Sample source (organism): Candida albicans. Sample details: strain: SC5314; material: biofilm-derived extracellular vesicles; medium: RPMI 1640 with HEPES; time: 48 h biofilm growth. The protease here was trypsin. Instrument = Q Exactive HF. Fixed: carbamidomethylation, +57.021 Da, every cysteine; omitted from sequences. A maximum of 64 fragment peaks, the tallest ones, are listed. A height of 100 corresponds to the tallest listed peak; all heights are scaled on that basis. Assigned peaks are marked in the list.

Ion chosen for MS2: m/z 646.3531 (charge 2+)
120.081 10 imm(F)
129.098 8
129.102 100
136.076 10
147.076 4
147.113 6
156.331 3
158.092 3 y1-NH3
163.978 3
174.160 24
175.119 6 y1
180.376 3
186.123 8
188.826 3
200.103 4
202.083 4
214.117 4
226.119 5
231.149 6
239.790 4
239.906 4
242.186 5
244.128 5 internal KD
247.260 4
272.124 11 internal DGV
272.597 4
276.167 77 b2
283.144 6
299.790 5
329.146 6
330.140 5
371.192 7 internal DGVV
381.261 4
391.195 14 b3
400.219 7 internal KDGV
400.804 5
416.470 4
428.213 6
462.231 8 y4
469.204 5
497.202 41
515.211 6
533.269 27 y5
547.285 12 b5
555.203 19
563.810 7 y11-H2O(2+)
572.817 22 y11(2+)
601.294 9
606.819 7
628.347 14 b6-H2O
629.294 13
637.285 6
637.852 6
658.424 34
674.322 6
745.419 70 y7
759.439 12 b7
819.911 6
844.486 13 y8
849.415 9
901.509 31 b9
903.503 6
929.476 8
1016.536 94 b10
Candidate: FKDGVVIAADTR
Estimated probability: 99%
Calculated monoisotopic mass: 1290.6932 Da; Taxon: Candida albicans; Precursor neutral mass: 1290.692 Da; Residues the ladder does not order: V6-I7